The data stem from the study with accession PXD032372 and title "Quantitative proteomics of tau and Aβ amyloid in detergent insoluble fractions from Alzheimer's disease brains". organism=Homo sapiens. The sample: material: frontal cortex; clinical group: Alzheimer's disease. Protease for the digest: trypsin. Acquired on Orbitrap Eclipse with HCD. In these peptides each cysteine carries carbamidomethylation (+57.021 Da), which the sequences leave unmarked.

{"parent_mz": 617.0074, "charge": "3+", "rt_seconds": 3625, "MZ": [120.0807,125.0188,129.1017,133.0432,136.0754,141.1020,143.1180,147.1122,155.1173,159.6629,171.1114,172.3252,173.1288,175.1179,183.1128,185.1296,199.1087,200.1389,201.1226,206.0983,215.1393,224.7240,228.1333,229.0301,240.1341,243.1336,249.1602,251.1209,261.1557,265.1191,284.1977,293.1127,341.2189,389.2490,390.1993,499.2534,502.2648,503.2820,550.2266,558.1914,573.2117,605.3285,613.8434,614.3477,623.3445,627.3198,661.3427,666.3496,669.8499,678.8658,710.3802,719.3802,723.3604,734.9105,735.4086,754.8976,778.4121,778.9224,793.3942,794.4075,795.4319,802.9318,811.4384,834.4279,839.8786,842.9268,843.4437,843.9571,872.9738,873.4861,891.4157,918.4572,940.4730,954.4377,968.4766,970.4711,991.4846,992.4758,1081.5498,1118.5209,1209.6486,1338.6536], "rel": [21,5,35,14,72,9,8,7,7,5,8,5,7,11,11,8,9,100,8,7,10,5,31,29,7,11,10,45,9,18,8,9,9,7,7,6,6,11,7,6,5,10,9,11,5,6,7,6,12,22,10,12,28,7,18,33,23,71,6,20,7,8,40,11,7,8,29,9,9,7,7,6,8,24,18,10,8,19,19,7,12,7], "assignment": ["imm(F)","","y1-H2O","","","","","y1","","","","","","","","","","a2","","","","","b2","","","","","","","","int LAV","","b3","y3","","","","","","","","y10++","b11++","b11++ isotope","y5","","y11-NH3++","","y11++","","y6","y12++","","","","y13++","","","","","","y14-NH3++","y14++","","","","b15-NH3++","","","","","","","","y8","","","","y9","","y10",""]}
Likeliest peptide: NILAVEKLEESSFNKK - firm
Modified residues: none
Elemental formula: C82H137N21O27
Theoretical neutral mass: 1847.9993 Da
Error: +0.6 ppm
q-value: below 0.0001
Protein match: Ras GTPase-activating protein 2 (RASA2, Q15283)
Protein positions: 657-672
Order not shown by the fragments: N1-I2, S12-F13, N14-K15